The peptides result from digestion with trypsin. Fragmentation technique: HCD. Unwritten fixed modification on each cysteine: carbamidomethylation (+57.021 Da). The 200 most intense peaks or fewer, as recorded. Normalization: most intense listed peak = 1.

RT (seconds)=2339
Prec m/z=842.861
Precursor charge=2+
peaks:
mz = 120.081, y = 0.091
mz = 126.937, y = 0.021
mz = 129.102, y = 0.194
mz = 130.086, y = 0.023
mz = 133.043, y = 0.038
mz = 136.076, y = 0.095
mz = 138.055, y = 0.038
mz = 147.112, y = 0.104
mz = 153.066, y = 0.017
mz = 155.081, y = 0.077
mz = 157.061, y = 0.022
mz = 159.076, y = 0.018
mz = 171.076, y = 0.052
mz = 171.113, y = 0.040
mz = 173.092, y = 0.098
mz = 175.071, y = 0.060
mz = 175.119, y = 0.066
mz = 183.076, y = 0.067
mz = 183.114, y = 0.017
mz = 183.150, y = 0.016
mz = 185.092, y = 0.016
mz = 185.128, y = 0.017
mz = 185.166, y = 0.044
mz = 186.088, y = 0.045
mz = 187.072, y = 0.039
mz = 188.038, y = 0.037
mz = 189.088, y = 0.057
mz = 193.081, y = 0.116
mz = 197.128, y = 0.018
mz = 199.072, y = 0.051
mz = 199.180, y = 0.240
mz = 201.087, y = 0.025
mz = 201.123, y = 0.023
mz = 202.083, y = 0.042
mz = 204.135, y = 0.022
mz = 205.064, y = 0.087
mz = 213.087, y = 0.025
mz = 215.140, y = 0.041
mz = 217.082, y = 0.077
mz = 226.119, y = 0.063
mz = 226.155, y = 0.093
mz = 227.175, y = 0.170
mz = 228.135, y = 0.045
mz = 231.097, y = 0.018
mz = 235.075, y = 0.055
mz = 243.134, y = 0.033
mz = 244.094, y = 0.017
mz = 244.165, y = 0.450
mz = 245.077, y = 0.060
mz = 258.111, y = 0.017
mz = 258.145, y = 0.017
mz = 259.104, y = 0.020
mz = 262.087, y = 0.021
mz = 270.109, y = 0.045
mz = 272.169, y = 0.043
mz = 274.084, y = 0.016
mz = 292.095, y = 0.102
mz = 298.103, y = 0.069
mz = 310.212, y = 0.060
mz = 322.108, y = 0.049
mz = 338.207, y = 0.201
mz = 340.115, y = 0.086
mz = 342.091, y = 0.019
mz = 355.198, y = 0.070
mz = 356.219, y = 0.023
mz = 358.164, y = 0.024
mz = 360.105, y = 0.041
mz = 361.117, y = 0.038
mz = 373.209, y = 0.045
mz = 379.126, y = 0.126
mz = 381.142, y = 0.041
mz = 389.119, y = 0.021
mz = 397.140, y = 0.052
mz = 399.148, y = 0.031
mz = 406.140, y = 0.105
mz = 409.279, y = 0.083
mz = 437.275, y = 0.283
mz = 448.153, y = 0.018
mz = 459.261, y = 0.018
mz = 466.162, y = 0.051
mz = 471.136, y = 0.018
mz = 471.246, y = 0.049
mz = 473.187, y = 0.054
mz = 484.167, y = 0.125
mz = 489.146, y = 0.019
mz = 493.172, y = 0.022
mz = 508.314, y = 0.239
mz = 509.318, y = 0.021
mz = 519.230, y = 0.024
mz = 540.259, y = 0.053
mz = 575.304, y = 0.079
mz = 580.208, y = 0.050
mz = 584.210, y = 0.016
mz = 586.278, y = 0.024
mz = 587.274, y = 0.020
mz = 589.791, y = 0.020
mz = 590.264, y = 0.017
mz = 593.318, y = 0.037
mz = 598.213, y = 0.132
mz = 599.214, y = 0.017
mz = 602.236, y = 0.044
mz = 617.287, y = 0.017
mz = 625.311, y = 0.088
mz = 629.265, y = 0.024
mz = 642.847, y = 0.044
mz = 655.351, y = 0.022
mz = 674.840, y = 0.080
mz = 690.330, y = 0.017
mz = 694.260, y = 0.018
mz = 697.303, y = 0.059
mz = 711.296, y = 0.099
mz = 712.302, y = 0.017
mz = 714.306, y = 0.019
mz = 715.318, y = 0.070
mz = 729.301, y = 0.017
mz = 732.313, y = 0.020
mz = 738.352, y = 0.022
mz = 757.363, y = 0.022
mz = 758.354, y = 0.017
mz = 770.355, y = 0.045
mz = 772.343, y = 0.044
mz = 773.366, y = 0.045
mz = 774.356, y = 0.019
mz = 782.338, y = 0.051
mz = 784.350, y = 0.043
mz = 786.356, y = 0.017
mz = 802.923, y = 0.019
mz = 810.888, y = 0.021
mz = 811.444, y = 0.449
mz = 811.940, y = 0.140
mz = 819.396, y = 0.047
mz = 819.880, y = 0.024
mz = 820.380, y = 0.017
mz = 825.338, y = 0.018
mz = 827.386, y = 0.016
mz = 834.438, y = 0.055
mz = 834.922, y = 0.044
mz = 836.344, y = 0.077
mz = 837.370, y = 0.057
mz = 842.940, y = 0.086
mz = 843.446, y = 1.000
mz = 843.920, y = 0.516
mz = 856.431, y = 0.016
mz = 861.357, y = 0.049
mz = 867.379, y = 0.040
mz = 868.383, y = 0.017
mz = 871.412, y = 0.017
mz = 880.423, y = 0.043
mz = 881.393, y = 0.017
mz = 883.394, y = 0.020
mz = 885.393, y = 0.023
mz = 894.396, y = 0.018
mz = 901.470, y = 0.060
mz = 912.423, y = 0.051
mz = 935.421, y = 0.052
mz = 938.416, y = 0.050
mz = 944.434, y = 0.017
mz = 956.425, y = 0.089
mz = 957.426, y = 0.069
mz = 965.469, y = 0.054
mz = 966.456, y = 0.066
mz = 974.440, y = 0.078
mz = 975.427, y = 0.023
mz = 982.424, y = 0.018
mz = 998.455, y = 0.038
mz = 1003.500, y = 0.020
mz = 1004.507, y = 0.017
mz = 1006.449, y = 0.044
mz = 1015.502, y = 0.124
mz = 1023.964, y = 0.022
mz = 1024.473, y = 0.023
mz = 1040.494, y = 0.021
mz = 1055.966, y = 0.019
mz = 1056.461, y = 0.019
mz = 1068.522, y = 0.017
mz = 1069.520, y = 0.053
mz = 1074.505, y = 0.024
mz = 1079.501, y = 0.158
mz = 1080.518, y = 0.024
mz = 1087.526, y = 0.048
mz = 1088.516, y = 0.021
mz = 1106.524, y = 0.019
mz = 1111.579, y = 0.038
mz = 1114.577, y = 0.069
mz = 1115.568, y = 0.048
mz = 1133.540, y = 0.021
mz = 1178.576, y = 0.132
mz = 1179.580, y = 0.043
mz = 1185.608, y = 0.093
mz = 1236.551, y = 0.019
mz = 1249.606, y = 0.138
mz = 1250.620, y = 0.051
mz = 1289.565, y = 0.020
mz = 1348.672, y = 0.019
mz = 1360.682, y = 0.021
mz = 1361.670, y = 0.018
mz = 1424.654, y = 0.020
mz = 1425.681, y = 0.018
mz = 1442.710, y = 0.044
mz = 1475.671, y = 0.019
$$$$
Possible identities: {"LLEDDESTALNSGM(ox)SS": "99%"}
Calculated mass: 1683.7145 Da; Matched intensity: 23%; Bond coverage: 13 of 15; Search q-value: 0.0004; Protein's organism: Stylophora pistillata; Neutral mass: 1683.707 Da; Cleavage: one end was not made by the enzyme; Residues the ladder does not order: none
Peak identities:
175.071 → y2-H2O
193.081 → y2
199.180 → a2
227.175 → b2
259.104 → internal-NSG
274.084 → internal-SGM(ox)-H2O
292.095 → internal-SGM(ox)
322.108 → y3-H2O
338.207 → b3-H2O
340.115 → y3
342.091 → internal-EDD-H2O
356.219 → b3
358.164 → internal-LED
360.105 → internal-EDD
373.209 → internal-STAL
379.126 → y4-H2O
397.140 → y4
406.140 → internal-NSGM(ox)
466.162 → y5-H2O
471.246 → b4
473.187 → internal-LEDD
484.167 → y5
489.146 → internal-EDDE
580.208 → y6-H2O
586.278 → b5
598.213 → y6
599.214 → y6 iso1
694.260 → y7-NH3
697.303 → b6-H2O
711.296 → y7
712.302 → y7 iso1
715.318 → b6
782.338 → y8
784.350 → b7-H2O
883.394 → y9
885.393 → b8-H2O
956.425 → b9-H2O
957.426 → b9-H2O iso1
974.440 → b9
1069.520 → b10-H2O
1087.526 → b10